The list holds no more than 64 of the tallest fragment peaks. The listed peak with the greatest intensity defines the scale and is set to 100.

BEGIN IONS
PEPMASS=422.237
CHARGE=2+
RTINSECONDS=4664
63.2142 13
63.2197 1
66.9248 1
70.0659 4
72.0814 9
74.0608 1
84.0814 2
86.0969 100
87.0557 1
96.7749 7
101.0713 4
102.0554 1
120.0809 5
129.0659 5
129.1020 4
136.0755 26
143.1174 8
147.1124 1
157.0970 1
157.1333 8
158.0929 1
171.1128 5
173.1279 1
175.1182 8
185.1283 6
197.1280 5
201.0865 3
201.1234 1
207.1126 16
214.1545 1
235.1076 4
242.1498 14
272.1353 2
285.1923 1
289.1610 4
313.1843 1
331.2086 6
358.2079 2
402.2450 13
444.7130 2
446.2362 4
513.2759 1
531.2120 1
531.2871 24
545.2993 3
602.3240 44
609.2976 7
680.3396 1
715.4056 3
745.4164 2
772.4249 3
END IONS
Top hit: AGLAEINR (firm, 99%)
Chemical formula: C35H62N12O12
Monoisotopic mass: 842.4610 Da
Backbone bonds with an ion: 7 of 7
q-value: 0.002
Neutral mass: 842.459 Da
Order taken from the database: none
Identified fragments: [(86.10, "imm. L/I"), (87.06, "imm. N"), (101.07, "a2"), (102.06, "imm. E"), (129.07, "b2"), (143.12, "int(GL-CO)"), (157.13, "int(LA-CO)"), (158.09, "y1-NH3"), (171.11, "int(GL)"), (175.12, "y1"), (185.13, "int(LA)"), (201.09, "int(AE)"), (214.15, "a3"), (242.15, "b3"), (272.14, "y2-NH3"), (285.19, "a4"), (289.16, "y2"), (313.18, "b4"), (358.21, "y6++"), (402.25, "y3"), (513.28, "y4-H2O"), (531.29, "y4"), (602.32, "y5"), (715.41, "y6"), (772.42, "y7")]

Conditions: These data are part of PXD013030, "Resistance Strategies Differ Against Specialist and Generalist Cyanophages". Sample conditions: organism: Synechococcus; treatment: cyanophage infection. The peptides result from digestion with trypsin. Which instrument and fragmentation? Q Exactive and HCD.